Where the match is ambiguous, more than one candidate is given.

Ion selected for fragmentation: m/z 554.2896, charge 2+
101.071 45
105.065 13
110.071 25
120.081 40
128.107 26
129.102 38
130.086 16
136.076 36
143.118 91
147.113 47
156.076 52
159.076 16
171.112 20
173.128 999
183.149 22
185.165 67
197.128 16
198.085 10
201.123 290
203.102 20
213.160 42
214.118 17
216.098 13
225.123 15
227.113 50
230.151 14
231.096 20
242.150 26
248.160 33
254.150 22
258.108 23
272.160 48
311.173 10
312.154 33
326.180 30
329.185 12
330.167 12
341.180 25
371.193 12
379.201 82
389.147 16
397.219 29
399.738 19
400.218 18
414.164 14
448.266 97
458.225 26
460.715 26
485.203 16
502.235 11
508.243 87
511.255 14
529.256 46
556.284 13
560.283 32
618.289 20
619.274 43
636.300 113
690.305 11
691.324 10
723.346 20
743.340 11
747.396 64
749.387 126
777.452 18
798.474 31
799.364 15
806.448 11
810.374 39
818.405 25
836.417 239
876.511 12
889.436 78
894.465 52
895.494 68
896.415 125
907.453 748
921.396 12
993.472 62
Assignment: SIASLQEMTK
Estimated probability: 99%
Close rivals: n/a
Modified residues: none
Molecular formula: C46H82N12O17S
Mass error: +0.4 ppm
Measured neutral mass: 1106.565 Da
Peaks accounted for: 147.11: y1; 248.16: y2; 379.20: y3; 508.24: y4; 636.30: y5; 749.39: y6; 836.42: y7; 907.45: y8; 201.12: b2; 272.16: b3; 129.10: y1-H2O; 130.09: y1-NH3; 230.15: y2-H2O; 618.29: y5-H2O; 619.27: y5-NH3; 818.41: y7-H2O; 889.44: y8-H2O; 254.15: b3-H2O; 341.18: b4-H2O; 173.13: a2; 159.08: int AS; 242.15: int LQ; 258.11: int QE; 371.19: int LQE; 389.15: int QEM; 400.22: int ASLQ; 458.23: int SLQE; 502.24: int LQEM; 101.07: imm(Q)

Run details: Cell line proteomes, likely fractionated for deep coverage and in part stable isotope labelled; LC-MS/MS on Orbitrap Fusion Lumos; reprocessed with MaxQuant. The proteins were cleaved with trypsin. Measurements were performed with Orbitrap Fusion Lumos as the instrument.